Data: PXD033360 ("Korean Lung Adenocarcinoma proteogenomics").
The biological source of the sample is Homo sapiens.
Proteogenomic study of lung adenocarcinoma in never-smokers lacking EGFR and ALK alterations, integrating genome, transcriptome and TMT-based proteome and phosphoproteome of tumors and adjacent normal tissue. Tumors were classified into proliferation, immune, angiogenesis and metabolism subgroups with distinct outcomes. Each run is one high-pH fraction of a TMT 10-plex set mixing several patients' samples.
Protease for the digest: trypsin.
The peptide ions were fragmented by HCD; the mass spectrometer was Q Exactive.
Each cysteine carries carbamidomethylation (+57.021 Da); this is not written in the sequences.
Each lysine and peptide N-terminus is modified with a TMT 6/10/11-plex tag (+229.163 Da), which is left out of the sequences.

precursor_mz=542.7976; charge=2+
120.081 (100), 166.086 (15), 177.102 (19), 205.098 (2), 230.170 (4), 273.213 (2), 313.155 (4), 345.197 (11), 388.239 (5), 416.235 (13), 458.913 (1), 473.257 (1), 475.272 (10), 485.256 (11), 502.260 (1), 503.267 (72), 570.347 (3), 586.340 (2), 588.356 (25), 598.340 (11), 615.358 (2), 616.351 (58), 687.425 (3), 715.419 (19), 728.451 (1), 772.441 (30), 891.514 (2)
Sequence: DASIVGFF
Match probability: 0.99
Mass error: +0.3 ppm
Backbone bonds with an ion: 7 of 7
Protein match: Protein disulfide-isomerase A3 (PDIA3, P30101)
Location: 153-160
Taxon: Homo sapiens
Measured neutral mass: 1083.581 Da
Cleavage: one end was not made by the enzyme
Residues whose order the peaks leave open: none
Interpreted peaks: y1 = 166.086; y2 = 313.155; b1 = 345.197; b2 = 416.235; b3 = 503.267; b4 = 616.351; b5 = 715.419; b6 = 772.441; b3-H2O = 485.256; b4-H2O = 598.340; a2 = 388.239; a3 = 475.272; a4 = 588.356; a5 = 687.425; internal GF-CO = 177.102; internal GF = 205.098; F immonium = 120.081; cleaved tag = 230.170